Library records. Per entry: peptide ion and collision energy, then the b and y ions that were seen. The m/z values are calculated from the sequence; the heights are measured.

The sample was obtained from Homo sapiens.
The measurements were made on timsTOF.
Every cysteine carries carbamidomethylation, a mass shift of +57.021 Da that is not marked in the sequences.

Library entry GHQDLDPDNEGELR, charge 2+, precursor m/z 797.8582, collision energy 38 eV
288.203 / 371 = y2
323.146 / 972 = b3
438.173 / 607 = b4
551.257 / 486 = b5
603.310 / 547 = y5
666.284 / 999 = b6
717.353 / 364 = y6
929.432 / 607 = y8
1044.459 / 628 = y9
1178.471 / 432 = b11
1272.570 / 61 = y11
1400.629 / 479 = y12

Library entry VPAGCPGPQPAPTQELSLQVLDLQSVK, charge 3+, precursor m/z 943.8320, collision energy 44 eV
333.213 / 220 = y3
485.218 / 516 = b5
639.292 / 659 = b7
689.383 / 724 = y6
802.467 / 428 = y7
864.403 / 329 = b9
899.501 / 999 = y16^2
901.535 / 99 = y8
1029.594 / 483 = y9
1032.493 / 637 = b11
1229.710 / 406 = y11
1230.594 / 263 = b13

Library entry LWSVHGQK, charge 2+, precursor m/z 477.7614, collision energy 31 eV
300.171 / 170 = b2
332.193 / 185 = y3
469.252 / 396 = y4
568.320 / 311 = y5
655.352 / 999 = y6
841.432 / 426 = y7

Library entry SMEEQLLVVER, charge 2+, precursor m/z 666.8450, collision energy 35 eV
304.162 / 230 = y2
348.122 / 292 = b3
403.230 / 369 = y3
477.165 / 472 = b4
502.298 / 999 = y4
605.224 / 274 = b5
615.382 / 940 = y5
718.308 / 653 = b6
728.466 / 599 = y6
831.392 / 130 = b7
856.525 / 729 = y7
985.568 / 684 = y8
1114.610 / 288 = y9

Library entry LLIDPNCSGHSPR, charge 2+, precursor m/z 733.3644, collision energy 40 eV
496.263 / 204 = y4
553.284 / 489 = y5
640.316 / 999 = y6
800.347 / 449 = y7
914.390 / 143 = y8
1011.443 / 560 = y9
1194.557 / 224 = b11
1239.553 / 92 = y11

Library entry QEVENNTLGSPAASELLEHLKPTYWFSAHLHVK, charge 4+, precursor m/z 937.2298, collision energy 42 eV
383.240 / 261 = y3
486.219 / 563 = b4
496.324 / 329 = y4
562.804 / 590 = y9^2
600.262 / 577 = b5
704.420 / 288 = y6
714.305 / 282 = b6
791.452 / 811 = y7
807.433 / 476 = y13^2
815.353 / 583 = b7
1053.568 / 375 = y17^2
1072.491 / 409 = b10
1253.666 / 375 = y21^2
1311.656 / 999 = b24^2

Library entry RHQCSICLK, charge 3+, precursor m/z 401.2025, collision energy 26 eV
260.197 / 392 = y2
294.167 / 400 = b2
335.148 / 868 = b5^2
420.228 / 891 = y3
422.226 / 999 = b3
523.250 / 430 = y8^2
528.247 / 476 = b8^2
533.312 / 761 = y4
582.257 / 607 = b4
620.344 / 599 = y5
669.289 / 792 = b5
780.374 / 753 = y6
782.373 / 469 = b6
908.433 / 707 = y7
942.403 / 330 = b7

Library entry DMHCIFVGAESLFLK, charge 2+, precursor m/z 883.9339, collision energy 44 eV
384.134 / 458 = b3
544.164 / 928 = b4
607.381 / 917 = y5
657.248 / 787 = b5
807.461 / 235 = y7
864.483 / 658 = y8
903.385 / 388 = b7
960.407 / 694 = b8
1031.444 / 999 = b9
1110.619 / 364 = y10
1223.703 / 106 = y11
1360.602 / 717 = b12

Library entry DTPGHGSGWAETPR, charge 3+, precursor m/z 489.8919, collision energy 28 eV
175.119 / 286 = y1
272.172 / 375 = y2
373.219 / 999 = y3
502.262 / 817 = y4
508.215 / 338 = b5
548.228 / 140 = b11^2
549.260 / 531 = y10^2
573.299 / 687 = y5
577.771 / 463 = y11^2
626.297 / 624 = y12^2
652.269 / 234 = b7
709.290 / 500 = b8
759.378 / 245 = y6
816.400 / 650 = y7
895.369 / 47 = b9
903.432 / 510 = y8
960.453 / 531 = y9
1154.534 / 250 = y11